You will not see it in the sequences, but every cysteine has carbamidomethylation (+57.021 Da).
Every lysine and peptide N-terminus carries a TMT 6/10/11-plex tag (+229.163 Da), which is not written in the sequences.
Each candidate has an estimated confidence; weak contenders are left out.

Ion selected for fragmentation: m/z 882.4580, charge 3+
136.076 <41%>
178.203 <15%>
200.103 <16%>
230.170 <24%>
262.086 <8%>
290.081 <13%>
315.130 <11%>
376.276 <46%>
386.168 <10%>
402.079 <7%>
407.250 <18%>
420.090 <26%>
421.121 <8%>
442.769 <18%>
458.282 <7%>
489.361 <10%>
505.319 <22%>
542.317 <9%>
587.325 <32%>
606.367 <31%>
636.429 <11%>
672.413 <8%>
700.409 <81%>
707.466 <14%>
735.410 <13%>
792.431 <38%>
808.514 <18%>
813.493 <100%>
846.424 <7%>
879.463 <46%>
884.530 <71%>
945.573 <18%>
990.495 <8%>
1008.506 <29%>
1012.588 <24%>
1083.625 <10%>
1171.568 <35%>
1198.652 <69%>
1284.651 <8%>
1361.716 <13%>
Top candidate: VEEILAQADYLYESGETEK - secure
Mods: only the fixed ones; Calculated monoisotopic mass: 2644.3525 Da; Intensity explained: 80%; Backbone bonds with an ion: 17 of 18; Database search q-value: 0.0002
Annotated peaks:
mz,ion
136.076,immonium Y
200.103,internal AQ
230.170,intact tag
315.130,internal QAD
376.276,y1
386.168,internal AQAD
458.282,b2
505.319,y2
587.325,b3
606.367,y3
672.413,a4
700.409,b4
735.410,y4
792.431,y5
813.493,b5
879.463,y6
884.530,b6
990.495,y7-H2O
1008.506,y7
1012.588,b7
1083.625,b8
1171.568,y8
1198.652,b9
1284.651,y9
1361.716,b10

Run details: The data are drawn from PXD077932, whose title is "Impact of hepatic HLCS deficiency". Species: Mus musculus. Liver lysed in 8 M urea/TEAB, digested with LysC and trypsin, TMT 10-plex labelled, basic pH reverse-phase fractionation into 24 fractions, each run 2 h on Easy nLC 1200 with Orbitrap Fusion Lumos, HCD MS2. Sample details: run type: fraction series; material: liver; genotype: Hlcs floxed; time: 24 h fasted; tmt mix: eGFP-injected control and iCre-injected Hlcs liver knockout; fraction: 1. The proteins had been digested by trypsin. Instrument and fragmentation method: Orbitrap Fusion Lumos, HCD.